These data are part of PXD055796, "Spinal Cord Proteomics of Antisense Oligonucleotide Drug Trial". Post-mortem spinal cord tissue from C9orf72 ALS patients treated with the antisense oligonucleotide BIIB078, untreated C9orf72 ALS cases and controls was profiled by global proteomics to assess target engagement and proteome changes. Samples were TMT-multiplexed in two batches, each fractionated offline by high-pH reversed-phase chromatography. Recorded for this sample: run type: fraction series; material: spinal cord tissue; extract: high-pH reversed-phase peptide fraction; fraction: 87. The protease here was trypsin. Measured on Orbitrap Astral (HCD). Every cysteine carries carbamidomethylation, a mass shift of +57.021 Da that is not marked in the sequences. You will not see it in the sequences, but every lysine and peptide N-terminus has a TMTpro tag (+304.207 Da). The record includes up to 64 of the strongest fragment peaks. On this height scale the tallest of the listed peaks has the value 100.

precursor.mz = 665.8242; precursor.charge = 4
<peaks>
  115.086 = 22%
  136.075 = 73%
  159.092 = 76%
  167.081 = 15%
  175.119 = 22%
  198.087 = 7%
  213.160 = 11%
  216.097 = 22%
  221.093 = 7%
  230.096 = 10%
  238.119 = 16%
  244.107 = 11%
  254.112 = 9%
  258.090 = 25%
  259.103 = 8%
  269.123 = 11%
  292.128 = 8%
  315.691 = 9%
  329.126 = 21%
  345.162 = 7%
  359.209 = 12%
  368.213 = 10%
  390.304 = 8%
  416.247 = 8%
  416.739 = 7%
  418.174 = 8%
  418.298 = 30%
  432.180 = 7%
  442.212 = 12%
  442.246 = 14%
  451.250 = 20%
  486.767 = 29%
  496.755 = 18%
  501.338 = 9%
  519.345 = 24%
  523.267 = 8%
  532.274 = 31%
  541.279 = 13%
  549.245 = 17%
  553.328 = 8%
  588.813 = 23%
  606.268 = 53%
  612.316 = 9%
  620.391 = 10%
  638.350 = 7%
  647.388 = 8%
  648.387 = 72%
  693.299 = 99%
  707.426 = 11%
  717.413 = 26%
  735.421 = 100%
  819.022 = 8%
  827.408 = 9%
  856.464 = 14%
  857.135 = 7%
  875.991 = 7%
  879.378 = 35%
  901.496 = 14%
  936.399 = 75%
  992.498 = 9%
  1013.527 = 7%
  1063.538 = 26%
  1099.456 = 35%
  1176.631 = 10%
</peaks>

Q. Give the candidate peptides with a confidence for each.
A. LTESPCALVASQYGWSGNMER
How sure: very strong
Competing matches: -

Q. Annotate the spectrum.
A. immonium Y 136.075 | immonium W 159.092 | y1 175.119 | int(SQ-H2O) 198.087 | int(LV) 213.160 | int(SQ) 216.097 | int(YG) 221.093 | int(PC-CO) 230.096 | int(GW) 244.107 | int(PC) 258.090 | int(SGN) 259.103 | int(QY) 292.128 | int(PCA) 329.126 | int(CAL) 345.162 | a1 390.304 | y3-NH3 418.174 | b1 418.298 | int(PCAL) 442.212 | b2-H2O 501.338 | b2 519.345 | int(PCALV) 541.279 | y4 549.245 | y5 606.268 | int(PCALVA) 612.316 | a3 620.391 | b3 648.387 | y6 693.299 | a4 707.426 | b4-H2O 717.413 | b4 735.421 | y7 879.378 | y8 936.399 | b6 992.498 | b7 1063.538 | y9 1099.456 | b8 1176.631